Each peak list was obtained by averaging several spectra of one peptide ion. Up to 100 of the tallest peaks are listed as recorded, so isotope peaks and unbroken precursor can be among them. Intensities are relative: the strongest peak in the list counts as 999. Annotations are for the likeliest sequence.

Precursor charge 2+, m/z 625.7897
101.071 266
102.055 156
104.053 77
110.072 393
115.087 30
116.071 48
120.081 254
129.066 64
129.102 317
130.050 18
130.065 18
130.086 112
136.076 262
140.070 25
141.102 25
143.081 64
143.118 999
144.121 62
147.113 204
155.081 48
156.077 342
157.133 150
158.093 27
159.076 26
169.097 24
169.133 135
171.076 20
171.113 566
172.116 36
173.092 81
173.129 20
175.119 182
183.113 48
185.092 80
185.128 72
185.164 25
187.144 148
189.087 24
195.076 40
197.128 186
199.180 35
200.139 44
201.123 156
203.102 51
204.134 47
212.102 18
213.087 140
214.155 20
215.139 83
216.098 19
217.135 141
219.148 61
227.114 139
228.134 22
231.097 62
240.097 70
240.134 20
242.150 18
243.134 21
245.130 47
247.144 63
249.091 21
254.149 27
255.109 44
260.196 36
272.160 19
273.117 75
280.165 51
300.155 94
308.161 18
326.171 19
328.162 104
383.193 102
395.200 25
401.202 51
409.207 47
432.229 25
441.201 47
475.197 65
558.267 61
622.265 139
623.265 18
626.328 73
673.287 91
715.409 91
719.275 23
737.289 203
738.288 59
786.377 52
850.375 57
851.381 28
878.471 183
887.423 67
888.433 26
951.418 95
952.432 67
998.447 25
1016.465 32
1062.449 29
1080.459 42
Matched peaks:
156.077 → y1
227.114 → y2
328.162 → y3
475.197 → y4
622.265 → y5
737.289 → y6
850.375 → y7
951.418 → y8
1080.459 → y9
171.113 → b2
300.155 → b3
401.202 → b4
558.267 → y5-CH4SO
673.287 → y6-CH4SO
719.275 → y6-H2O
786.377 → y7-CH4SO
887.423 → y8-CH4SO
1016.465 → y9-CH4SO
1062.449 → y9-H2O
383.193 → b4-H2O
143.118 → a2
272.160 → a3
155.081 → int(TA-H2O)
173.092 → int(TA)
187.144 → int(TI-CO)
197.128 → int(TI-H2O)
203.102 → int(ET-CO)
213.087 → int(ET-H2O)
215.139 → int(TI)
231.097 → int(ET)
249.091 → int(M[Oxidation]T)
102.055 → E immonium
104.053 → M immonium
110.072 → H immonium
120.081 → F immonium
144.121 → a2 13C
172.116 → b2 13C
623.265 → y5 13C
738.288 → y6 13C
851.381 → y7 13C
888.433 → y8-CH4SO 13C
952.432 → y8 13C
Peptide candidates:
  AVETIDFM[Oxidation]TAH (very high)
Modified residues: oxidation on M8
Monoisotopic mass: 1249.5649 Da
Explained intensity: 58%
Bond coverage: 9 of 10
Protein: GMP synthase [glutamine-hydrolyzing] (guaA, P04079)
Species: Escherichia coli

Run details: Species of origin: Escherichia coli. Fragmentation was carried out by HCD.